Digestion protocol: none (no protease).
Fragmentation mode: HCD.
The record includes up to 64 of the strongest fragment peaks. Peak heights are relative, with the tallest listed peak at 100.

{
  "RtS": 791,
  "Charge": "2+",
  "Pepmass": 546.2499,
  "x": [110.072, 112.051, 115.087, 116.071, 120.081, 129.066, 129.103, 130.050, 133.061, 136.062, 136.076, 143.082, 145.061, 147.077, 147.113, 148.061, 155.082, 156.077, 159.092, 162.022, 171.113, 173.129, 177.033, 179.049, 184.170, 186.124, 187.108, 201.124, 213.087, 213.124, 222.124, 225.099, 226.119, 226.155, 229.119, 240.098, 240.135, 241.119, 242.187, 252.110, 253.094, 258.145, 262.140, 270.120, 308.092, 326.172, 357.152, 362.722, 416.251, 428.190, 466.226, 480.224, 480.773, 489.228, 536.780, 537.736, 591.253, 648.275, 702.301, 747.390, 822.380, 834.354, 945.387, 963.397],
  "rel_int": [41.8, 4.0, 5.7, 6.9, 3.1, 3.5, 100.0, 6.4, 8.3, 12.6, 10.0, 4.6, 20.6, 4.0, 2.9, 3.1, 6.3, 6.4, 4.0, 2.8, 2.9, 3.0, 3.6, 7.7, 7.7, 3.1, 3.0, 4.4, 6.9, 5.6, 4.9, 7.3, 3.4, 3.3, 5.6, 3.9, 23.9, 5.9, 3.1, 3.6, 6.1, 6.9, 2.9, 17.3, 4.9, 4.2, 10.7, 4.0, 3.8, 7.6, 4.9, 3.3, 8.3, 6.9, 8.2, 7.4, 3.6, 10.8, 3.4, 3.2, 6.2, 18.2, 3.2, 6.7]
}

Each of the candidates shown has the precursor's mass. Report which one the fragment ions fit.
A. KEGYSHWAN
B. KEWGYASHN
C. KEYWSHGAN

Option B. b and y ions with a match: 5 for A, 11 for B and 5 for C.

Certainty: almost certain
Ions assigned:
110.072 → imm H
133.061 → y1
136.076 → imm Y
159.092 → imm W
240.135 → b2-18
241.119 → b2-17
252.110 → y2-18
253.094 → y2-17
258.145 → b2
270.120 → y2
357.152 → y3
428.190 → y4
480.224 → b8^2+
537.736 → p-17^2+
591.253 → y5
648.275 → y6
822.380 → b7
834.354 → y7
945.387 → y8-18
963.397 → y8